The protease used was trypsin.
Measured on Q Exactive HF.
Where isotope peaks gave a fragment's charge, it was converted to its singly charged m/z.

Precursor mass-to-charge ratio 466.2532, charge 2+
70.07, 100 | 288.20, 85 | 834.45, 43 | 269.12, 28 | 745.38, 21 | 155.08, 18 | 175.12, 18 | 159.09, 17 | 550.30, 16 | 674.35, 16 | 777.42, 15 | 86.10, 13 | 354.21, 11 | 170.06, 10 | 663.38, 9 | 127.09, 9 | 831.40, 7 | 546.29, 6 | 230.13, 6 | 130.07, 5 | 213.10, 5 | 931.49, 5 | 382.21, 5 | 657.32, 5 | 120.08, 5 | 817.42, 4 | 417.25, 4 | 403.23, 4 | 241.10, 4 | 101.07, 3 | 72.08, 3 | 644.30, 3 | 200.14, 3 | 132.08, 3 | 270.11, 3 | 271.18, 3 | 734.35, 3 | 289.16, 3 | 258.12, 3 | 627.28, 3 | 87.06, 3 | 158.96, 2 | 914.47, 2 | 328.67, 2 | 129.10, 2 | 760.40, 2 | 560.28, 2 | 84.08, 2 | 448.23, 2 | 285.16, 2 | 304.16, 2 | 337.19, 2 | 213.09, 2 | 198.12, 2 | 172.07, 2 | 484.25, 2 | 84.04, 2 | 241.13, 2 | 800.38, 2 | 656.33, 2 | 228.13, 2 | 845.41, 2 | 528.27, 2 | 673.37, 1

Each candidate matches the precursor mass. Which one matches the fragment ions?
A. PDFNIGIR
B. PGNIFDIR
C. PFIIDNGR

B

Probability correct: 99%
Matched peaks: y1 (175.12), y2 (288.20), y3 (403.23), y4 (550.30), y5 (663.38), y6 (777.42), y7 (834.45), b2 (155.08), b3 (269.12), b4 (382.21), b6 (644.30), y2-17 (271.18), y6-17 (760.40), y7-17 (817.42), b6-17 (627.28), a2 (127.09), a3 (241.13), a4 (354.21), precursor (931.49), int(GN) (172.07), int(NI-28) (200.14), int(NI) (228.13), int(GNI) (285.16), immonium P (70.07), immonium L/I (86.10), immonium N (87.06), immonium F (120.08)